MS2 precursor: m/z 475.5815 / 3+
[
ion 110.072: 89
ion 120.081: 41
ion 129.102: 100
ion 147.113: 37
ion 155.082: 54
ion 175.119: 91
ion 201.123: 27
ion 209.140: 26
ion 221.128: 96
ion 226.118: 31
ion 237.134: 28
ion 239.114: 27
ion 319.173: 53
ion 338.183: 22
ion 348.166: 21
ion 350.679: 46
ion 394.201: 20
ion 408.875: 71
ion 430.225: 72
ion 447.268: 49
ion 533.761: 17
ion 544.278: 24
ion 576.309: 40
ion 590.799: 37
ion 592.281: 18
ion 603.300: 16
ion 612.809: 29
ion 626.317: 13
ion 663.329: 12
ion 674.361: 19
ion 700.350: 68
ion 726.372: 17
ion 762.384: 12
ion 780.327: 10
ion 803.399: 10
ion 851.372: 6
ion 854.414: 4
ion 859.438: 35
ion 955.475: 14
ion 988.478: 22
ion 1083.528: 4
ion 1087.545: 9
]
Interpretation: VTHVEPWEKGSR [0.99]
Mods: none
Formula: C63H97N19O19
Theoretical neutral mass: 1423.7208 Da
Matched intensity: 51%
Organism: Mus musculus
Neutral mass: 1423.723 Da
Residues the ladder does not order: G10-S11
Interpreted peaks: y1 = 175.119, H immonium = 110.072, y7^2 = 430.225, y10^3 = 408.875, y3 = 319.173, y4 = 447.268, y5 = 576.309, y7 = 859.438, y10^2 = 612.809, int(HV) = 237.134, int(TH) = 239.114, b2 = 201.123, int(HV-28) = 209.140, y9^2 = 544.278, b3 = 338.183, y8 = 988.478, y11^2 = 663.329, y6 = 762.384, y9 = 1087.545

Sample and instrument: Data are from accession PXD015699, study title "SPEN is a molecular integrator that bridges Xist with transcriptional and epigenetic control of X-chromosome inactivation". Organism(s): Mus musculus. Recorded for this sample: material: nuclear extract; extract: GFP-trap immunoprecipitate. Protease for the digest: trypsin. MS/MS on Q Exactive HF-X, fragmentation by HCD.